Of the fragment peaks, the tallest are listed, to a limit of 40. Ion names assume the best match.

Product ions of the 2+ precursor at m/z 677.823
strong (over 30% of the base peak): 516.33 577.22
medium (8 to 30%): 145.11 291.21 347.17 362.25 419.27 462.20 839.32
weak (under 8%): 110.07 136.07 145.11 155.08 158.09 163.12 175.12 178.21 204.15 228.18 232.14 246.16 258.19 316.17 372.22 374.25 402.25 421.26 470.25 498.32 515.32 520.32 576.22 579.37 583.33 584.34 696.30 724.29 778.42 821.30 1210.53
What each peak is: 145.11 -> whole tag, 155.08 -> internal PG, 204.15 -> a1, 232.14 -> b1, 291.21 -> y1, 347.17 -> b2, 362.25 -> y2, 402.25 -> y3-NH3, 419.27 -> y3, 462.20 -> b3, 498.32 -> y4-H2O, 516.33 -> y4, 577.22 -> b4, 696.30 -> a5, 724.29 -> b5, 778.42 -> y6, 821.30 -> b6-H2O, 839.32 -> b6
Interpretation: (+144.10)-SDDDFDPGAK(+144.10)
Reliability: very high
Chemical formula: C52[13C]6H87N13[15N]2O22; Monoisotopic mass: 1353.6292 Da; Intensity explained: 81%; Bonds covered: 9 of 9; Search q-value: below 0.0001; Source protein: Angiotensin-converting enzyme-like protein Ace3 (Ace3, D0G895); Organism: Mus musculus; Observed mass: 1353.631 Da

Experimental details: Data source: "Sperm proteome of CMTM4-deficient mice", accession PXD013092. Derived from Mus musculus. The sample: material: sperm; itraq mix: Cmtm4 knockout and wild type. The enzyme used for digestion was trypsin. The measurements were made on Q Exactive.